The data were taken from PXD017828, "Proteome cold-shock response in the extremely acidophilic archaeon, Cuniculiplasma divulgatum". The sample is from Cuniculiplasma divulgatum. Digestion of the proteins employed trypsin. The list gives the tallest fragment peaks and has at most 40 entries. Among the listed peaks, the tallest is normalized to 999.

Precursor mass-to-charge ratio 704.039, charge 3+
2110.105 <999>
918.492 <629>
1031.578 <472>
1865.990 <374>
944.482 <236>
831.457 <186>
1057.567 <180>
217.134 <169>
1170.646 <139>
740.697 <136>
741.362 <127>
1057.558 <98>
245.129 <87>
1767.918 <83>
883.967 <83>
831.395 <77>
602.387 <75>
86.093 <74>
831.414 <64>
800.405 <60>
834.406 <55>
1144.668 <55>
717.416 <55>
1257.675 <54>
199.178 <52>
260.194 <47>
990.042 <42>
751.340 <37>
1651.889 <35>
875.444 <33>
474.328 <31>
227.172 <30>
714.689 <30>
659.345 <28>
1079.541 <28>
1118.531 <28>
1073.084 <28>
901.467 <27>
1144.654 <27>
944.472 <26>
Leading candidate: MLVDSIGDIIISNDGATILK plus a sodium ion in place of a proton (+21.982 Da), site not determined (probable)
Protein: Thermosome subunit alpha (CPM_1359, A0A1N5VEY8)
Protein positions: 50-69
Neutral mass: 2109.095 Da
Explained peaks: 217.134 a2; 245.129 b2; 260.194 y2; 474.328 y4; 602.387 y6; 659.345 b6; 717.416 y7; 831.457 y8; 875.444 y17-NH3^2; 883.967 y17^2; 901.467 y9-NH3; 918.492 y9; 990.042 y19^2; 1031.578 y10; 1079.541 b10; 1144.654 y11; 1651.889 y16; 1865.990 y18; 2110.105 prec